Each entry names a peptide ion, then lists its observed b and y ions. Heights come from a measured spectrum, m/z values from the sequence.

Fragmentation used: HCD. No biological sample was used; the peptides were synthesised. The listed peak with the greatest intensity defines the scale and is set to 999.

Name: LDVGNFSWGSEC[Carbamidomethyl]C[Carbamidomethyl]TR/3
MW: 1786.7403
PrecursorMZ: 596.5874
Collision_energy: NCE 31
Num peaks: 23
175.12 528 y1+
229.12 387 b2+
276.17 247 y2+
298.62 62 y4++
328.19 13 b3+
363.14 21 y5++
385.21 26 b4+
406.65 28 y6++
435.17 10 y7++
436.20 251 y3+
499.25 176 b5+
528.21 80 y8++
596.23 722 y4+
646.32 148 b6+
725.27 281 y5+
733.35 107 b7+
780.32 25 y13++
812.30 287 y6+
869.32 999 y7+
919.43 12 b8+
1055.40 194 y8+
1142.44 118 y9+
1289.50 13 y10+

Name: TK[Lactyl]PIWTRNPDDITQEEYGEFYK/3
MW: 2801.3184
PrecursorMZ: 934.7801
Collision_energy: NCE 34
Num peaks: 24
147.11 420 y1+
302.17 999 b2+
310.18 737 y2+
399.22 116 b3+
400.22 19 b6++
457.24 655 y3+
586.29 160 y4+
643.31 504 y5+
806.37 434 y6+
935.41 248 y7+
1002.45 24 y16++
1052.98 32 y17++
1064.46 246 y8+
1069.58 68 b8+
1146.02 100 y18++
1192.52 86 y9+
1202.56 32 y19++
1251.08 205 y20++
1281.66 77 b10+
1293.56 205 y10+
1396.69 126 b11+
1406.65 104 y11+
1521.67 73 y12+
1733.75 59 y14+

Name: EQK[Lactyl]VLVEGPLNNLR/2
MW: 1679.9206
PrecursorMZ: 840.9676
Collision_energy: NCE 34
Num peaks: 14
175.12 191 y1+
258.11 50 b2+
288.20 56 y2+
402.25 49 y3+
458.22 300 b3+
557.29 70 b4+
670.38 54 b5+
726.43 180 y6+
783.45 761 y7+
912.49 782 y8+
1011.56 703 y9+
1124.64 999 y10+
1223.71 450 y11+
1423.83 168 y12+

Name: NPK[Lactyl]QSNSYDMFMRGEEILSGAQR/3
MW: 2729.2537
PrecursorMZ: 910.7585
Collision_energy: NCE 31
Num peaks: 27
175.12 740 y1+
212.10 32 b2+
316.18 22 y6++
412.22 245 b3+
437.24 23 y8++
518.27 48 y5+
540.28 165 b4+
553.74 51 b9++
627.31 9 b5+
673.85 89 y12++
741.35 40 b6+
744.44 984 y7+
747.38 14 y13++
812.90 302 y14++
828.38 17 b7+
836.37 10 b13++
870.41 162 y15++
873.48 158 y8+
951.95 218 y16++
995.46 290 y17++
1052.48 94 y18++
1096.00 725 y19++
1106.47 10 b9+
1160.03 591 y20++
1215.64 999 y11+
1260.09 187 y21++
1278.58 6 b22++

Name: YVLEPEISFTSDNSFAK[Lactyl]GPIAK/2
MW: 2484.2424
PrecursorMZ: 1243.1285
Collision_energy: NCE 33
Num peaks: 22
147.11 55 y1+
218.15 193 y2+
263.14 999 b2+
376.22 296 b3+
428.29 255 y4+
485.31 702 y5+
505.27 174 b4+
602.32 44 b5+
685.42 335 y6+
731.36 62 b6+
756.46 260 y7+
903.53 116 y8+
990.56 139 y9+
991.00 54 y18++
1104.60 183 y10+
1219.63 102 y11+
1306.66 300 y12+
1407.71 284 y13+
1554.78 156 y14+
1641.81 321 y15+
1754.90 77 y16+
1980.99 162 y18+

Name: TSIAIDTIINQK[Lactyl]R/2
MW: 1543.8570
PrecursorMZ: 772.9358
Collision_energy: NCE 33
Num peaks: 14
175.12 819 y1+
189.09 364 b2+
302.17 589 b3+
373.21 629 b4+
375.24 125 y2+
486.29 86 b5+
503.29 274 y3+
617.34 414 y4+
730.42 565 y5+
843.50 178 y6+
944.55 413 y7+
1059.58 999 y8+
1172.66 475 y9+
1243.70 467 y10+

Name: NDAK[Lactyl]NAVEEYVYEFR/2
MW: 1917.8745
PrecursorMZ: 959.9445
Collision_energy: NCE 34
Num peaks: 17
175.12 419 y1+
230.08 518 b2+
301.11 498 b3+
322.19 514 y2+
451.23 136 y3+
501.23 191 b4+
614.29 392 y4+
686.31 134 b6+
713.36 204 y5+
876.43 373 y6+
1005.47 384 y7+
1134.51 999 y8+
1233.58 756 y9+
1304.62 525 y10+
1305.60 512 b11+
1418.66 759 y11+
1618.77 164 y12+